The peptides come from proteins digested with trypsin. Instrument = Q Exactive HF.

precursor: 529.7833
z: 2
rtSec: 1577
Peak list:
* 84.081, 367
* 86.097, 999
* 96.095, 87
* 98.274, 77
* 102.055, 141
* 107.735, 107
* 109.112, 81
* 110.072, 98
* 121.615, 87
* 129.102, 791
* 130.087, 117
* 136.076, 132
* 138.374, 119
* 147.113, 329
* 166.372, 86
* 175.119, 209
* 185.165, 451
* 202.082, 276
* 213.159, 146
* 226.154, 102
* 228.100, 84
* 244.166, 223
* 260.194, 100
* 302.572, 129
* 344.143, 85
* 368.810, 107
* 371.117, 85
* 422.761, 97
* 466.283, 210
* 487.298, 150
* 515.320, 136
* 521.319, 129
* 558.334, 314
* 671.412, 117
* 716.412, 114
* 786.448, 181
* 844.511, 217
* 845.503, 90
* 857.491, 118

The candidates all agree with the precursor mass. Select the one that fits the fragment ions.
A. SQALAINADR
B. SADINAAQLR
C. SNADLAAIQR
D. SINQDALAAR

Option C. b and y ions matched in the spectrum: 1 for A, 3 for B, 7 for C and 1 for D.

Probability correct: 99%
Assignments:
mz,ion
175.12,y1
487.30,y4
558.33,y5
671.41,y6
786.45,y7
857.49,y8
202.08,b2
371.12,b4-NH3
86.10,imm(L/I)